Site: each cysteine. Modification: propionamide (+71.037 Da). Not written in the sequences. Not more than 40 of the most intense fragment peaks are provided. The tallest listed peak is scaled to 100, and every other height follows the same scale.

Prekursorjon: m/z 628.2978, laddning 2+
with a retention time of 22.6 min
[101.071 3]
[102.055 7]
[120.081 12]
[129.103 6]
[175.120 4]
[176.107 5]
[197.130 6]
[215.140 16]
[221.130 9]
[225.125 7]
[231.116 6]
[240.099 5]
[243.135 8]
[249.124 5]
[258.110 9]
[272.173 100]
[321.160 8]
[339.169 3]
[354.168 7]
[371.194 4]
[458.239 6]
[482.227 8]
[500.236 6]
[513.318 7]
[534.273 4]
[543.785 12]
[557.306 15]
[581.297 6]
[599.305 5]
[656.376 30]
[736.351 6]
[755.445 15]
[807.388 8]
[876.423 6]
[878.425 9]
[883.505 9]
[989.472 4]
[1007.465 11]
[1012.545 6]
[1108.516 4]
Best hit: FTEAAW[Oxidation]NVCK
Certainty: 0.90
Calculated mass: 1254.5703 Da
Precursor error: +8.5 ppm
Bond coverage: 7 of 9
Protein match: Dissimilatory sulfite reductase beta subunit (SAMN02745219_00873, A0A1M6DA33)
Position in protein: 380-389
Measured neutral mass: 1254.581 Da
Peaks accounted for:
[101.071 3] "n/a"
[102.055 7] "imm. E"
[120.081 12] "imm. F"
[129.103 6] "y1-H2O"
[175.120 4] "n/a"
[176.107 5] "n/a"
[197.130 6] "n/a"
[215.140 16] "n/a"
[221.130 9] "a2"
[225.125 7] "n/a"
[231.116 6] "b2-H2O"
[240.099 5] "n/a"
[243.135 8] "n/a"
[249.124 5] "b2"
[258.110 9] "n/a"
[272.173 100] "n/a"
[321.160 8] "y2"
[339.169 3] "n/a"
[354.168 7] "n/a"
[371.194 4] "n/a"
[458.239 6] "n/a"
[482.227 8] "n/a"
[500.236 6] "n/a"
[513.318 7] "n/a"
[534.273 4] "y4"
[543.785 12] "n/a"
[557.306 15] "n/a"
[581.297 6] "n/a"
[599.305 5] "n/a"
[656.376 30] "n/a"
[736.351 6] "y5"
[755.445 15] "n/a"
[807.388 8] "y6"
[876.423 6] "n/a"
[878.425 9] "y7"
[883.505 9] "n/a"
[989.472 4] "n/a"
[1007.465 11] "y8"
[1012.545 6] "n/a"
[1108.516 4] "y9"

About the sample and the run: The sample was taken from Desulfofundulus sp. TPOSR. Sample conditions: strain: TPOSR (DSM 110707); genome: GCF_011393055.1; material: cells; treatment: lactate (20 mM) as electron donor; time: mid-exponential phase. For digestion, trypsin was used. Mass spectrometer Orbitrap Exploris 480, fragmentation HCD.